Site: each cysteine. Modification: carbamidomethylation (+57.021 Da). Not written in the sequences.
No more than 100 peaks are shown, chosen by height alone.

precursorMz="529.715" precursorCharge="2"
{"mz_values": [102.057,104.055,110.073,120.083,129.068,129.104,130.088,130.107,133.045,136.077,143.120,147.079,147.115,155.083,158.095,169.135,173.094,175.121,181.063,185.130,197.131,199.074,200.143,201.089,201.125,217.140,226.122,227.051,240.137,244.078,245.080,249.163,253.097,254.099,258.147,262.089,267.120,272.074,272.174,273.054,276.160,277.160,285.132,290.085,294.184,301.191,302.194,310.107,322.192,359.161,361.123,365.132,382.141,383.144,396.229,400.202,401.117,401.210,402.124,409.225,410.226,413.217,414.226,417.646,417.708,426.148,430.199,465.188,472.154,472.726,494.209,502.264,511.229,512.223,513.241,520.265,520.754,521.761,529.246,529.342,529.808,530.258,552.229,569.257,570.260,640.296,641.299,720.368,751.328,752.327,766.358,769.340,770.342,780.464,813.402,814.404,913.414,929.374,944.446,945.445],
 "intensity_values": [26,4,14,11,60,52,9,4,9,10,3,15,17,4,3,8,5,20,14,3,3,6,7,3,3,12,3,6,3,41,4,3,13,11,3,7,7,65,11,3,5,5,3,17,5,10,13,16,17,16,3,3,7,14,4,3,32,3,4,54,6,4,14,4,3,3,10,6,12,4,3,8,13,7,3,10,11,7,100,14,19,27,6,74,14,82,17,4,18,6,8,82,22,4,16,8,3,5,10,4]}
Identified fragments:
102.057	a1
120.083	imm(F)
133.045	imm(C(cam))
158.095	y1-17
173.094	int(EA-28)
175.121	y1
201.089	int(EA)
262.089	a2
272.074	b2-18
285.132	y4^2
290.085	b2
322.192	y2
361.123	int(CEA)
401.117	b3-18
402.124	b3-18+i
409.225	y3
410.226	y3+i
465.188	y7^2
472.154	b4-18
552.229	y4-17
569.257	y4
570.260	y4+i
640.296	y5
641.299	y5+i
751.328	y6-18
752.327	y6-18+i
769.340	y6
770.342	y6+i
929.374	y7
Leading candidate: ECEACSFR (probable, 90%)
Mods: only the fixed ones; Chemical formula: C41H63N13O16S2

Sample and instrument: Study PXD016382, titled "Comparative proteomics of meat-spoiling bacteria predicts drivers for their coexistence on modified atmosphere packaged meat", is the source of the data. Conditions of this sample: material: bacterial cells; medium: meat simulation medium; time: exponential growth phase. The enzyme used for digestion was trypsin. Setup: Q Exactive HF-X, HCD.